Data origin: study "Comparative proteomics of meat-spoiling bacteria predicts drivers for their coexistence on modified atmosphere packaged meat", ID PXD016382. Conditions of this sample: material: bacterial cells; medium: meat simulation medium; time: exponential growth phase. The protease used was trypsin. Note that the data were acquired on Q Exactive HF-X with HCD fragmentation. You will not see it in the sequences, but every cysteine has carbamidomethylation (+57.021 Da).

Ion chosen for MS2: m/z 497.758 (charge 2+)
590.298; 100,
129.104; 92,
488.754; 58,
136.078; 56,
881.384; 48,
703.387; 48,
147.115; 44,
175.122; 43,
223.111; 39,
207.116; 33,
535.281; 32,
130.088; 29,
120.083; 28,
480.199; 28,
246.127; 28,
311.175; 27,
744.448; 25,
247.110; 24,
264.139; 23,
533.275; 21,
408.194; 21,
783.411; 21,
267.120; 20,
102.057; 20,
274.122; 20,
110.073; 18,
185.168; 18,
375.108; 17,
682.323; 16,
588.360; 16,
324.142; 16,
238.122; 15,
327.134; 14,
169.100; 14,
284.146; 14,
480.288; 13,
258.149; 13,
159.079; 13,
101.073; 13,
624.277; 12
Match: QYLGGSVDR
Confidence: 95%
Alternative assignments: -
PTMs: none | Chemical formula: C42H67N13O15 | Calculated monoisotopic mass: 993.4880 Da | Share of listed intensity explained: 32% | Bond coverage: 4 of 8 | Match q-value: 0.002 | Order taken from the database: Q1-Y2, G5-D8
Fragment assignments:
mz,ion
136.08,imm Y
175.12,y(1)
264.14,a(2)
274.12,b(2)-H2O
488.75,precursor-H2O++
533.28,y(5)
590.30,y(6)
703.39,y(7)